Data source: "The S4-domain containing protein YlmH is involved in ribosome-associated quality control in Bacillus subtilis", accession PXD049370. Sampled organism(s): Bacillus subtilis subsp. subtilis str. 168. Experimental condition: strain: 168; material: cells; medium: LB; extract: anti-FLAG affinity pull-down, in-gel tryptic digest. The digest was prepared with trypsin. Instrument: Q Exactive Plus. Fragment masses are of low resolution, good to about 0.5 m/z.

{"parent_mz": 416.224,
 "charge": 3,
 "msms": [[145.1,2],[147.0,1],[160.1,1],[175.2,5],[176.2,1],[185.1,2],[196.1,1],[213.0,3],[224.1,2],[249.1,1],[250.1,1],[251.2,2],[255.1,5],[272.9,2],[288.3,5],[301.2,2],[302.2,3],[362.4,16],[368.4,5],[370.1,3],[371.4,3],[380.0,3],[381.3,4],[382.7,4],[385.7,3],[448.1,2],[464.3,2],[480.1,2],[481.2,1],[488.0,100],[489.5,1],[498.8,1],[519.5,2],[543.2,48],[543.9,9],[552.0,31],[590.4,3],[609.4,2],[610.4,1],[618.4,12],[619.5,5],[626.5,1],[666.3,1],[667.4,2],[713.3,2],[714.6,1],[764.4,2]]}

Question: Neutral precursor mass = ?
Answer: Evaluating 3 × (m/z − 1.00728) gives 1245.650 Da.

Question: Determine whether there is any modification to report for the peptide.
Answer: No, nothing to report.

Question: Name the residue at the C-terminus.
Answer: Lysine (K).

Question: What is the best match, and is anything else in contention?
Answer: GSQPLYHLFGK (99%)

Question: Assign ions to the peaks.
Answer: 255.1 [b3-H2O], 301.2 [y5 2+], 368.4 [y9 3+], 370.1 [b4], 382.7 [y6 2+], 464.3 [y4], 488.0 [y8 2+], 552.0 [y9 2+], 618.4 [a6]

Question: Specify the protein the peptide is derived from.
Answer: DNA-binding transcriptional repressor ScoC (hpr, P11065), residues 131 to 141.

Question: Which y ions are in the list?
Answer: y4, y5, y6, y8 and y9.

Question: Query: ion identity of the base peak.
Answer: m/z 488.0 is y8 2+: the last 8 residues (PLYHLFGK), charge 2+.

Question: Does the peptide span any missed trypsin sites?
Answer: Missed cleavages: none.